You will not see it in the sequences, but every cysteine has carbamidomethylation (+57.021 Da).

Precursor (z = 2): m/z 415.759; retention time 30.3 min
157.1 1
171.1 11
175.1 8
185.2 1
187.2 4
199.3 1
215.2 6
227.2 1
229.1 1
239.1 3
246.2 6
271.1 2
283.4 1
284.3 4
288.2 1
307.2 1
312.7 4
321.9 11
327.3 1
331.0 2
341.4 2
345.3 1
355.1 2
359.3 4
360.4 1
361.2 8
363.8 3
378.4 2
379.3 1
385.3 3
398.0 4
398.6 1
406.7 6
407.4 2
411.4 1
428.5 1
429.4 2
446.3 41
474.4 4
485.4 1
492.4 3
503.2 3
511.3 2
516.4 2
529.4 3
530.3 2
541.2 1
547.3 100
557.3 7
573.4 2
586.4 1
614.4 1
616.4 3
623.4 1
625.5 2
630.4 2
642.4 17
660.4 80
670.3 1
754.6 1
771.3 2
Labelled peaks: 175.1: y1, 446.3: y4, 547.3: y5, 660.4: y6, 171.1: b2, 284.3: b3, 385.3: b4, 557.3: b6, 642.4: y6-H2O, 321.9: y6-H2O 2+, 406.7: parent-H2O 2+
Ranking:
* AVLTATVR [98%]
Formula: C36H67N11O11; Explained intensity: 72%; Bond coverage: 5 of 7; Order not fixed by the main ion series: A1-V2, A5-T6

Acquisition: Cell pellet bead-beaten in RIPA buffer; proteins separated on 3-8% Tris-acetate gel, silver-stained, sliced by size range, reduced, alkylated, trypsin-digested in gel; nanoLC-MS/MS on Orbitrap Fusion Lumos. Sample conditions: run type: fraction series; organism: Candidatus Nanohaloarchaeum antarcticus with Halorubrum lacusprofundi (enrichment co-culture); material: cells (whole cell protein extract); extract: SDS-PAGE gel slice, in-gel trypsin digest; fraction: gel slice below 52 kDa. Enzyme: trypsin. The mass spectrometer used for acquisition was Orbitrap Fusion Lumos. Fragments were measured at unit resolution, so match them within 0.5 m/z.